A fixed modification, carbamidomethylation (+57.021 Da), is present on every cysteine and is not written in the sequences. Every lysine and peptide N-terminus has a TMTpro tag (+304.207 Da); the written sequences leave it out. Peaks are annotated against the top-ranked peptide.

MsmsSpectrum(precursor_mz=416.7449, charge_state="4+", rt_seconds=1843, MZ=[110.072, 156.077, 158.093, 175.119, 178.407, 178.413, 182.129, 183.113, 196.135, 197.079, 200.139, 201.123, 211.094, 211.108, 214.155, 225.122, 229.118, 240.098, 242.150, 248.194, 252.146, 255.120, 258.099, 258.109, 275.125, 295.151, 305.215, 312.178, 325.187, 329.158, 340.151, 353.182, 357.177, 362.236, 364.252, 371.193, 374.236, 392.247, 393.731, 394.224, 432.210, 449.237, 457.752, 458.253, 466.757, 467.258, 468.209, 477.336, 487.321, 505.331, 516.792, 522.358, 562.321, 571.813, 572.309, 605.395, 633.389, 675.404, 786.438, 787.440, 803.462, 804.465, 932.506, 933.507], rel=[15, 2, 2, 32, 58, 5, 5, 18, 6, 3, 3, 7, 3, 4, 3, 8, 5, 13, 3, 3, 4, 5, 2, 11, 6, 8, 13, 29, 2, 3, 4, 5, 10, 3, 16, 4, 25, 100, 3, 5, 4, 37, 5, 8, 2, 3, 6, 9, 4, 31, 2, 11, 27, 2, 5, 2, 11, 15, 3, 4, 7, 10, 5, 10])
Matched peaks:
175.119	y1 +R
312.178	y2 +H
449.237	y3 +H
225.122	y3++
562.321	y4 +L
675.404	y5 +L
803.462	y6 +Q
932.506	y7 +E
466.757	y7++
392.247	b1 +S
505.331	b2 +L
633.389	b3 +Q
158.093	y1-NH3
295.151	y2-NH3
432.210	y3-NH3
786.438	y6-NH3
457.752	y7-H2O++
487.321	b2-H2O
364.252	a1
477.336	a2
605.395	a3
201.123	internal VE-CO
211.108	internal VE-H2O
214.155	internal LQ-CO
229.118	internal VE
240.098	internal EQ-H2O
242.150	internal LQ
258.109	internal EQ
275.125	internal HH
353.182	internal EQL-H2O
357.177	internal QVE
371.193	internal EQL
110.072	immonium H
305.215	intact tag
467.258	y7++ 13C
Suggested sequence: SLQVEQLLHHR (prob. 0.99)
Formula: C67[13C]7H123N21[15N]2O20; Share of listed intensity explained: 67%; Bond coverage: 10 of 10; Species: Homo sapiens

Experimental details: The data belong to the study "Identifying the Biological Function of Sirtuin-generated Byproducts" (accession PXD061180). Sample source (organism): Homo sapiens. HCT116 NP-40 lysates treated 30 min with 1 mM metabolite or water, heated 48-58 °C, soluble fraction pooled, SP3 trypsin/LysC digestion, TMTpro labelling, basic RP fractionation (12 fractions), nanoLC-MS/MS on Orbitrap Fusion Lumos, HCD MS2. The sample: strain: HCT116; material: cell lysate; extract: soluble fraction after 48-58 °C heat gradient; multiplexed treatments: water control, O-acetyl-ADP-ribose, ADP-ribose, nicotinamide, NAD, AMP (1 mM each). Cleaved with trypsin. Mass spectrometer Orbitrap Fusion Lumos, fragmentation HCD.